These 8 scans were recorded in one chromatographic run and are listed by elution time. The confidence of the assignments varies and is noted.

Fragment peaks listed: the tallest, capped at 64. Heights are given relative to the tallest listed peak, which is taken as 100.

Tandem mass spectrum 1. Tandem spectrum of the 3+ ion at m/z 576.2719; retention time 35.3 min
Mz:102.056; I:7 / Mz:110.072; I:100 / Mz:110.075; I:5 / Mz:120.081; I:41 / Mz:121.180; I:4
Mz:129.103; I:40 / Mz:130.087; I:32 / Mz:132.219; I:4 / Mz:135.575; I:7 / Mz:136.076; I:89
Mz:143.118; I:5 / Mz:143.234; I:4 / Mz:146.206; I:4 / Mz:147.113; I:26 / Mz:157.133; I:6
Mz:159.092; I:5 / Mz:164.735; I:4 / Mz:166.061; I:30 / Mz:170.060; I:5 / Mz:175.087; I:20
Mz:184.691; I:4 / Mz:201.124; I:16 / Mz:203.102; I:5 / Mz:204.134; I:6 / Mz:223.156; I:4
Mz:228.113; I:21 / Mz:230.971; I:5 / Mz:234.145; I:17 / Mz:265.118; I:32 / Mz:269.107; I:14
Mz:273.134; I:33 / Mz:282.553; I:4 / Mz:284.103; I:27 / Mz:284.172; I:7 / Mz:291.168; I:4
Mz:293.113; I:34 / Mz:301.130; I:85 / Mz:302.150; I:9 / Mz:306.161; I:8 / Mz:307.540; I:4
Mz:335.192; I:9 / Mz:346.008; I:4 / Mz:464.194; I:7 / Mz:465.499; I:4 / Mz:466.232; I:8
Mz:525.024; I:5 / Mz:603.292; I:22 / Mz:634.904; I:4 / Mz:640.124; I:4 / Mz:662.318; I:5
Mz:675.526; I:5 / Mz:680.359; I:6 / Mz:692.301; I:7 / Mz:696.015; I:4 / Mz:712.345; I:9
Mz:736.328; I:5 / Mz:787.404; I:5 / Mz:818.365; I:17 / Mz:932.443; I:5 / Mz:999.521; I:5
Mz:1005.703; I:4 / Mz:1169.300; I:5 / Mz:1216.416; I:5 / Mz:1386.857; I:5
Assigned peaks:
* 110.072 = Imm-H
* 136.076 = Imm-Y
* 301.130 = b2
* 129.103 = y1-H2O
* 293.113 = int YE
* 273.134 = a2
* 130.087 = y1-NH3
* 265.118 = int YE-CO
* 147.113 = y1
* 603.292 = y5
* 234.145 = y2
* 201.124 = int VT
* 269.107 = int HM
* 335.192 = y3
* 302.150 = y5++
* 466.232 = y4
* 464.194 = b3
* 692.301 = b5
* 102.056 = Imm-E
* 932.443 = y8
Peptide call: YHYEVTDTLHMTSK with an M+2 precursor (firm, 99%)

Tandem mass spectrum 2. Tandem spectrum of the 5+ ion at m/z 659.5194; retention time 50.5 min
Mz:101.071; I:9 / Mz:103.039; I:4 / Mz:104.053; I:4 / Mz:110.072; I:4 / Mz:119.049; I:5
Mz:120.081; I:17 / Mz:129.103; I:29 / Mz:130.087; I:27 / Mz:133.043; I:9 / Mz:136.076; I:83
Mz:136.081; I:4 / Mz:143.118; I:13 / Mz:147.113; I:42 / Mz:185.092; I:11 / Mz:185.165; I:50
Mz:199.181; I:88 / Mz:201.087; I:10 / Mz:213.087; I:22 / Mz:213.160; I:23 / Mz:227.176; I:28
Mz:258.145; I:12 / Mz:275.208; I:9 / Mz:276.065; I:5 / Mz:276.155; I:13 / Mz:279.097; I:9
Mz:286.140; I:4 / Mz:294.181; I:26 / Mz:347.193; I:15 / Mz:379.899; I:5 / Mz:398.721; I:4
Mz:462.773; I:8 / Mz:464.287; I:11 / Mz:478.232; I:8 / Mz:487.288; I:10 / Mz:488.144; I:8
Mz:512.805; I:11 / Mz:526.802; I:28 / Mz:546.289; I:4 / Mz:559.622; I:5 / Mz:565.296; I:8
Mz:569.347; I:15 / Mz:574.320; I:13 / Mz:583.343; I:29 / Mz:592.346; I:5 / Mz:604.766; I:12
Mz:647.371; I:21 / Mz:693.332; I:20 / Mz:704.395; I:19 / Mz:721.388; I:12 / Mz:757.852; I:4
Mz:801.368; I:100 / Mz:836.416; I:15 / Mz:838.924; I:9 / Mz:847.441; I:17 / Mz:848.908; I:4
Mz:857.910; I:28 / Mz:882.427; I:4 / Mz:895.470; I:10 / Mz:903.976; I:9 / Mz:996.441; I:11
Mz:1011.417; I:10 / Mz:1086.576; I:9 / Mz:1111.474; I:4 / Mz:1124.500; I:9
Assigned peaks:
* 136.076 = Imm-Y
* 147.113 = y1
* 129.103 = y1-H2O
* 583.343 = b11++
* 526.802 = b10++
* 130.087 = y1-NH3
* 294.181 = y2
* 647.371 = b12++
* 704.395 = b13++
* 120.081 = Imm-F
* 847.441 = b16++
* 836.416 = y7
* 721.388 = y6
* 604.766 = y10++
* 464.287 = y4
* 996.441 = y8
* 895.470 = b17-NH3++
* 838.924 = b16-NH3++
* 101.071 = Imm-Q
* 133.043 = Imm-C(cam)
* 903.976 = b17++
* 565.296 = b16+++
* 488.144 = int DPDC(+57.02)
* 462.773 = b8++
* 592.346 = y5
* 286.140 = int DGL
* 1111.474 = y9
* 546.289 = b15+++
Peptide call: SGRRIKPEGAIQNNDGLYDPDC(+57.02)DEQGLFK with an M+1 precursor (firm, 99%)

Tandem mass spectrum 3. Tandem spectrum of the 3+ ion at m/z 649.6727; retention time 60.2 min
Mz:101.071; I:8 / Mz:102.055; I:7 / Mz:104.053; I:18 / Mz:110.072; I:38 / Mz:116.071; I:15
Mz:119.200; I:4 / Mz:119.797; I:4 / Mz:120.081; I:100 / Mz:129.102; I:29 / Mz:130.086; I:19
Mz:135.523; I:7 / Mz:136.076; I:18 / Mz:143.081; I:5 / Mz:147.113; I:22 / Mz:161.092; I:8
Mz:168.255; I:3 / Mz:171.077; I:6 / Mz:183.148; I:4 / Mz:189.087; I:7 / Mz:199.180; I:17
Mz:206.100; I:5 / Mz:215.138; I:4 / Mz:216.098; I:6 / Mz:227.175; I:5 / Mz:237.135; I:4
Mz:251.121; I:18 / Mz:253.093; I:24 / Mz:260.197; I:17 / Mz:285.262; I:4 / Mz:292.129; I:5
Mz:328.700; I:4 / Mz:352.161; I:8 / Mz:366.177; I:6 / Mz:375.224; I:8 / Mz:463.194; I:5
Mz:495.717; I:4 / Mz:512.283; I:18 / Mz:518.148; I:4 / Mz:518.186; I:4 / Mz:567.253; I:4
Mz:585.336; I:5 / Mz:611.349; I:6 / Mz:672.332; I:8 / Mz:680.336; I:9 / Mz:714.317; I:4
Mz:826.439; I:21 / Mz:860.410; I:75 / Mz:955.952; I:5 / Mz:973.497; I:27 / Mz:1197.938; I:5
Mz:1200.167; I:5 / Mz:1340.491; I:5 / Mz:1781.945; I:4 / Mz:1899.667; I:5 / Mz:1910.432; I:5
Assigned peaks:
* 120.081 = Imm-F
* 860.410 = b8
* 110.072 = Imm-H
* 129.102 = y1-H2O
* 973.497 = b9
* 253.093 = int HD
* 147.113 = y1
* 826.439 = y7
* 130.086 = y1-NH3
* 512.283 = y4
* 260.197 = y2
* 101.071 = Imm-Q
* 161.092 = a2
* 375.224 = y3
* 352.161 = int VHD
* 189.087 = b2
* 611.349 = y5
* 366.177 = int HDL
* 216.098 = int SQ
* 171.077 = b2-H2O
* 237.135 = int VH
Peptide call: STATRDLDLFSQVHDLK with an M+1 precursor (firm, 99%)

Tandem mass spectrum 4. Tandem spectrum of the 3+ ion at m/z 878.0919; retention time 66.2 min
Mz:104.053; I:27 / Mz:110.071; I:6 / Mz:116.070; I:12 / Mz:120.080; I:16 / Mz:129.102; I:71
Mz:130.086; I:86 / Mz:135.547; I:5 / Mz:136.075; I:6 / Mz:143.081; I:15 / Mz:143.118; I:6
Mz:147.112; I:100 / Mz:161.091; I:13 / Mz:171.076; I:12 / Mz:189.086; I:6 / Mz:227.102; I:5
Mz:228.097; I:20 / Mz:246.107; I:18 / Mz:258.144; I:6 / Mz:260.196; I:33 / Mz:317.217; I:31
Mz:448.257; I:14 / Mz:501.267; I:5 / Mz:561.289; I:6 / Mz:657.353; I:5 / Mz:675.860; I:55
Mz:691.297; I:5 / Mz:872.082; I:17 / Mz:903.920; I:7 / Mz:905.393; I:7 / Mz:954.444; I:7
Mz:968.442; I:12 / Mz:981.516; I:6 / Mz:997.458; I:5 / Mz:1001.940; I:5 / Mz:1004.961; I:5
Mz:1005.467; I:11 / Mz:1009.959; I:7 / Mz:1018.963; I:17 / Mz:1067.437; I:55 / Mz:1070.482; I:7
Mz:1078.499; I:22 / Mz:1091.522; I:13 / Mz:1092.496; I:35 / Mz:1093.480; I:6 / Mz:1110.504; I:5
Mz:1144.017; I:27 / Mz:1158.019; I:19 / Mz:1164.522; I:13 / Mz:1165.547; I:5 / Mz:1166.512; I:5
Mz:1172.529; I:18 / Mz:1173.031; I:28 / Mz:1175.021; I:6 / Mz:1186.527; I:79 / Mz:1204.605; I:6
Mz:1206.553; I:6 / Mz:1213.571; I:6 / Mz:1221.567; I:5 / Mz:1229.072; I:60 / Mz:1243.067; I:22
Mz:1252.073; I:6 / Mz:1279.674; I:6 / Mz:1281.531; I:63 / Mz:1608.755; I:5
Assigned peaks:
* 147.112 = y1
* 130.086 = y1-NH3
* 1186.527 = b23++
* 129.102 = y1-H2O
* 1281.531 = b13
* 1067.437 = b11
* 675.860 = y12++
* 1092.496 = b21++
* 260.196 = y2
* 317.217 = y3
* 104.053 = Imm-M
* 1243.067 = b24++
* 228.097 = b3-H2O
* 1158.019 = b22++
* 246.107 = b3
* 872.082 = p-NH3+++
* 1018.963 = b20++
* 120.080 = Imm-F
* 143.081 = int AA
* 448.257 = y4
* 161.091 = a2
* 171.076 = b2-H2O
* 968.442 = b19++
* 903.920 = b18++
* 1009.959 = b20-H2O++
* 1279.674 = y11
* 189.086 = b2
* 1213.571 = y23-NH3++
* 981.516 = y8
* 1166.512 = b12
Peptide call: STGMSSRSGTDVDAANLRETFMGLK with an M+1 precursor (firm, 99%)

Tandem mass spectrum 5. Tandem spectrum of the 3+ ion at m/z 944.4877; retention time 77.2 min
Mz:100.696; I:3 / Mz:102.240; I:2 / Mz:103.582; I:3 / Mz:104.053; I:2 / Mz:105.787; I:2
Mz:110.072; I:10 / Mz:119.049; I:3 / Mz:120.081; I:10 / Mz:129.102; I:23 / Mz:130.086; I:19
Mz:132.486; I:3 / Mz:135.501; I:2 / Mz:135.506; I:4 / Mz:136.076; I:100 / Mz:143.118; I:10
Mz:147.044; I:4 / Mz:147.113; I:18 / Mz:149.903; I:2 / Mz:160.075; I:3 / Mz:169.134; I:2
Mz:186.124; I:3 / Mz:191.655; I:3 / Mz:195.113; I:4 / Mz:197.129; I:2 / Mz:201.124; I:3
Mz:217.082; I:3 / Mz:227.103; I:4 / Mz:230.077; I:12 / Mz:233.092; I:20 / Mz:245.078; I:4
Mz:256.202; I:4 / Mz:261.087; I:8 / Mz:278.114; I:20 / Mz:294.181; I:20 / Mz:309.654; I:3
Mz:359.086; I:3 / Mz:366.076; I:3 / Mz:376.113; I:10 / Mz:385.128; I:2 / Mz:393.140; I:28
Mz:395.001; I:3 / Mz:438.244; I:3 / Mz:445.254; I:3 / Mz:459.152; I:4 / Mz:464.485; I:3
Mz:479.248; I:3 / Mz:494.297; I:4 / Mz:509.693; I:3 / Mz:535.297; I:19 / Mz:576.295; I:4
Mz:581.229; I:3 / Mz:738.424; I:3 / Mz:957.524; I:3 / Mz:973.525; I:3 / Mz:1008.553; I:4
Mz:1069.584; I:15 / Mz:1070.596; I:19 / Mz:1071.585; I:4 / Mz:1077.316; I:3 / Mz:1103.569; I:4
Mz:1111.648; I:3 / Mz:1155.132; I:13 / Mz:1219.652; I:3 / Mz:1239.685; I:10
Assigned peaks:
* 136.076 = Imm-Y
* 393.140 = b3
* 129.102 = y1-H2O
* 294.181 = y2
* 278.114 = b2
* 1070.596 = y9 isotope
* 535.297 = y9++
* 130.086 = y1-NH3
* 147.113 = y1
* 1069.584 = y9
* 230.077 = int ND
* 110.072 = Imm-H
* 376.113 = b3-NH3
* 120.081 = Imm-F
* 261.087 = b2-NH3
* 227.103 = int EP
* 576.295 = int PPHLM
* 494.297 = y4
* 195.113 = int PP
* 245.078 = int DE
* 738.424 = y6
* 217.082 = int DE-CO
* 438.244 = y7++
* 186.124 = int GK
* 201.124 = int VT
* 445.254 = int PPHL
* 104.053 = Imm-M
* 197.129 = int PV
* 169.134 = int PV-CO
Peptide call: YNDEPVQIRVTMGKEPPHLMSIFK with an M+2 precursor (tentative, 50%); alternatively YNDEPVQ(+0.98)IRVTMGKEPPHLMSIFK with an M+1 precursor (tentative, 40%)
Deamidation and a 13C precursor both add about 1 Da.

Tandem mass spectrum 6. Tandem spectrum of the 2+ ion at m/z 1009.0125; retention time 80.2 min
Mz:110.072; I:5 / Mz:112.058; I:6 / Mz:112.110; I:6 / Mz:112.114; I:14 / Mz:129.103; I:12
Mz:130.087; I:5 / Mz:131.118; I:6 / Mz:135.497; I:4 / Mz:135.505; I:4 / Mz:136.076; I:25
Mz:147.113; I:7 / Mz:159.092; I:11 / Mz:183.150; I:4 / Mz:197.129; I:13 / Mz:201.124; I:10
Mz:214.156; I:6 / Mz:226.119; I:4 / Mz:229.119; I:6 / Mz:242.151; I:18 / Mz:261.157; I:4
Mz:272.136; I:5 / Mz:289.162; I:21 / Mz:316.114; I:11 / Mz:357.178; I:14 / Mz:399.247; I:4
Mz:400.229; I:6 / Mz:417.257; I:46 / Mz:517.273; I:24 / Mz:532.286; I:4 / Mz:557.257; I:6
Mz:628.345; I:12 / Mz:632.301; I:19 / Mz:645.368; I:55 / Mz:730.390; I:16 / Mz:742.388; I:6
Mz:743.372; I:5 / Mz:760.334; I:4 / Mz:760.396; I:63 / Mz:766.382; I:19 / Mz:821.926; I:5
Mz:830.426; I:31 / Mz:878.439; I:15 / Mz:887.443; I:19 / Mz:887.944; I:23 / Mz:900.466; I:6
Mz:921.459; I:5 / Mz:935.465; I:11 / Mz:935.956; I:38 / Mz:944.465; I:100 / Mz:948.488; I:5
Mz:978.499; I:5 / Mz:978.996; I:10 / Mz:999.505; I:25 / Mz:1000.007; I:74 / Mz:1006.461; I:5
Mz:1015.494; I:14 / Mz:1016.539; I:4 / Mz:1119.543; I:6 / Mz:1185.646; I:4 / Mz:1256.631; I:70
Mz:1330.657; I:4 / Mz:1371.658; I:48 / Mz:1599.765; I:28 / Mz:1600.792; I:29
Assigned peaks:
* 1000.007 = p-NH3++
* 1256.631 = b11
* 760.396 = y6
* 645.368 = y5
* 1371.658 = b12
* 417.257 = y3
* 830.426 = y14++
* 1599.765 = b14
* 999.505 = p-H2O++
* 887.944 = y15++
* 242.151 = b2
* 730.390 = y12++
* 878.439 = b15++
* 357.178 = b3
* 628.345 = y5-NH3
* 129.103 = y1-H2O
* 935.465 = b16++
* 316.114 = int DAE
* 201.124 = int DL-CO
* 147.113 = y1
* 214.156 = a2
* 229.119 = int DL
* 1119.543 = y9
* 742.388 = y6-H2O
* 557.257 = b5
* 400.229 = y3-NH3
* 743.372 = y6-NH3
* 1006.461 = y8
* 272.136 = int DR
* 130.087 = y1-NH3
* 261.157 = y2
* 399.247 = y3-H2O
* 532.286 = y4
Peptide call: LQDAEIARLMDDLDRNK with an M+1 precursor (firm, 99%)

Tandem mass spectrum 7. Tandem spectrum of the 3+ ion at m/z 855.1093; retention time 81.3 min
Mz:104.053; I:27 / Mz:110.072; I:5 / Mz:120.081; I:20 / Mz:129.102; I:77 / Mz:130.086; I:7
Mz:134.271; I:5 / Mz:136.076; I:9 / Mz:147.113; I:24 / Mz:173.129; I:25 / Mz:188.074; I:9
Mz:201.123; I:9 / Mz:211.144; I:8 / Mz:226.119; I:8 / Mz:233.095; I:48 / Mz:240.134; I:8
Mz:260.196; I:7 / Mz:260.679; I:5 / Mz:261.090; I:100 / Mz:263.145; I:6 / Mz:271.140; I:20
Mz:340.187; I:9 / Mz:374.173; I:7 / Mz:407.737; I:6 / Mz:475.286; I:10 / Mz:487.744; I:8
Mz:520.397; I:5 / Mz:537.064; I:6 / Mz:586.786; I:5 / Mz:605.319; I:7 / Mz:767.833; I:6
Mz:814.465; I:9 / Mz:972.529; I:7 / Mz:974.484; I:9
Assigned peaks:
* 261.090 = b2
* 129.102 = y1-H2O
* 233.095 = a2
* 104.053 = Imm-M
* 173.129 = int TV-CO
* 147.113 = y1
* 475.286 = y4
* 201.123 = int TV
* 340.187 = int ELP
* 136.076 = Imm-Y
* 814.465 = y7
* 211.144 = int LP
* 374.173 = b3
* 130.086 = y1-NH3
* 972.529 = y9
* 407.737 = y7++
Peptide call: MELPDYRQWKIEGTPLETVQK with an M+2 precursor (good, 90%)

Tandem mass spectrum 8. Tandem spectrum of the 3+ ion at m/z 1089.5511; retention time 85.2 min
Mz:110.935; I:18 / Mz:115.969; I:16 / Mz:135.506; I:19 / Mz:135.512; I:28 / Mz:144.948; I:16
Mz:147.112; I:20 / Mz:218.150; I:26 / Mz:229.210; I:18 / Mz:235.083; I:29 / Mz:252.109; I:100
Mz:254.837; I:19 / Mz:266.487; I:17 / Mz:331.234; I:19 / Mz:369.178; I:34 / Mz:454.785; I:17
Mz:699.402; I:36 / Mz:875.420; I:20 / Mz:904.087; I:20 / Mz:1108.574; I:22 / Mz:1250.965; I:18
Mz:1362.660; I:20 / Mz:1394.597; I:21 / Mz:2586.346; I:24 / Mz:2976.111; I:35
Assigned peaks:
* 252.109 = b2
* 699.402 = y7
* 369.178 = int PGVD
* 235.083 = b2-NH3
* 218.150 = y2
* 875.420 = b16++
* 147.112 = y1
* 331.234 = y3
Peptide call: NHEEEITALRSQVGGQVSVEVDSTPGVDLAK with an M+2 precursor (tentative, 60%); alternatively other (tentative, 40%)

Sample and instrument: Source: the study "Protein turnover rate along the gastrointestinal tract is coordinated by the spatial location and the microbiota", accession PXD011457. This sample is of Mus musculus origin. The study measures protein turnover and expression of intestinal epithelial cell proteins in mice by in vivo stable isotope labelling over time. Five intestinal segments are compared, and germ-free mice are compared with conventionally raised mice. Epithelial cells were lysed in boiling SDS buffer, digested with LysC by FASP and fractionated by SAX into pH fractions. Mucus samples were prepared by FASP with guanidinium chloride. Analysis was by nanoLC-MS/MS on a Q Exactive. Fragmentation was carried out by HCD.